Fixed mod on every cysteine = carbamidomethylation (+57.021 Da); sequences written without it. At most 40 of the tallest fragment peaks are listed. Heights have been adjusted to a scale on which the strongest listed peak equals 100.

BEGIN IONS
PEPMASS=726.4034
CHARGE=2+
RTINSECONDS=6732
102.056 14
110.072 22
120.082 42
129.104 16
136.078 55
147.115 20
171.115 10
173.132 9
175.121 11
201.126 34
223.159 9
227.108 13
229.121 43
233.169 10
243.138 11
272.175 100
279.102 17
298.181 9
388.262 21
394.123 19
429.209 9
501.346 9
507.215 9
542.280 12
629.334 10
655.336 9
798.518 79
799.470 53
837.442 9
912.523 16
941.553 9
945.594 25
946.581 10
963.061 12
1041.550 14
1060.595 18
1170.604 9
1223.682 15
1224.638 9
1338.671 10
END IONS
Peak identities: 147.12 [y1], 388.26 [y3], 501.35 [y4], 798.52 [y7], 945.59 [y8], 1223.68 [y10], 229.12 [b2], 507.22 [b4], 129.10 [y1-H2O], 201.13 [a2], 279.10 [internal DY], 298.18 [internal PSL], 120.08 [imm(F)], 136.08 [imm(Y)]
Best match: IDYDFPSLILQK
Assignment confidence: 99%
Chemical formula: C69H106N14O20
Precursor mass error: +14.8 ppm
Matched intensity: 47%
Bonds covered: 6 of 11
Source protein: MKI67 FHA domain-interacting nucleolar phosphoprotein (NIFK, Q9BYG3)
Location: 181-192
Peptide ends: one end was not made by the enzyme
Residues the ladder does not order: I1-D2, Y3-D4, P6-L8, L10-Q11

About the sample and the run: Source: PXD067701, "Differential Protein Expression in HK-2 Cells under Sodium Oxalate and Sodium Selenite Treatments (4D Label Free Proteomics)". The specimen is from Homo sapiens. The proteins had been digested by trypsin. The instrument in this experiment was Q Exactive; ions were fragmented by HCD.